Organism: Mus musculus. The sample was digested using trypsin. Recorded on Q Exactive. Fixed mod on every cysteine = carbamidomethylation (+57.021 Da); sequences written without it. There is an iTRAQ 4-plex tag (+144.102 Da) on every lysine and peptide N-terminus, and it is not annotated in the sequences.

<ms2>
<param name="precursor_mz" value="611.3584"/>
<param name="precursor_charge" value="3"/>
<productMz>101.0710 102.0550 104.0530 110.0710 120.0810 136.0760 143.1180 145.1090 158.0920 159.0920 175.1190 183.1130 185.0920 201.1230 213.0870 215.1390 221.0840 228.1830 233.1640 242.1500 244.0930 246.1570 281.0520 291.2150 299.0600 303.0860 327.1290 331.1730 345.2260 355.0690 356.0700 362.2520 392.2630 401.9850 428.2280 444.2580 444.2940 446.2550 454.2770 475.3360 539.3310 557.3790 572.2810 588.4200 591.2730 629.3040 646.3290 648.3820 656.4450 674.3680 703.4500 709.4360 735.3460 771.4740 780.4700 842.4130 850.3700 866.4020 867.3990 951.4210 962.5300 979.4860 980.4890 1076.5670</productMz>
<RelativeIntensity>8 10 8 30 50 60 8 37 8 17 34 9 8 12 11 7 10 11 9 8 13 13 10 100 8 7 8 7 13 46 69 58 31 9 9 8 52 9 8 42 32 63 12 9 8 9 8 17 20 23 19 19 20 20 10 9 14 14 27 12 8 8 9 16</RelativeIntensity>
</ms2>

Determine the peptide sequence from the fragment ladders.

With m/z 611.3584 and charge 3+, the precursor has a neutral mass of 1831.053 Da.

For the y series, read from the C-terminus and start from water plus a proton (19.018):
y1 291.2150: +272.1972 = K(+144.10)
y2 362.2520: +71.0370 = A
y3 475.3360: +113.0840 = L/I
y4 588.4200: +113.0840 = L/I
y5 703.4500: +115.0300 = D
Step from the final y ion to the whole peptide (MH+): 1128.61 = a gap of unknown composition

b-ion series, N-terminus onward, starting at 1.007 (a proton):
b1 246.1570: +245.1497 = T with the terminal +144.10
b2 345.2260: +99.0690 = V
b3 444.2940: +99.0680 = V
b4 557.3790: +113.0850 = L/I
b5 656.4450: +99.0660 = V
b6 771.4740: +115.0290 = D

b 771.4740 plus y 703.4500 differs from the neutral mass plus two protons by 358.14 = a gap of unknown composition

These steps get as far as TVVLVD[gap 358.14]DLLAK, leaving the gaps open. Any L could be I.

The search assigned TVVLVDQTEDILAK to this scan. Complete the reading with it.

QTE accounts for the 358.14 gap (calc. 358.149).
Whole peptide: calculated 1831.055 Da, measured 1831.053.

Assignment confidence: 99%
Ion assignments:
291.2150 → y1
362.2520 → y2
475.3360 → y3
588.4200 → y4
703.4500 → y5
246.1570 → b1
345.2260 → b2
444.2940 → b3
557.3790 → b4
656.4450 → b5
771.4740 → b6
101.0710 → imm. Q
102.0550 → imm. E
145.1090 → tag ion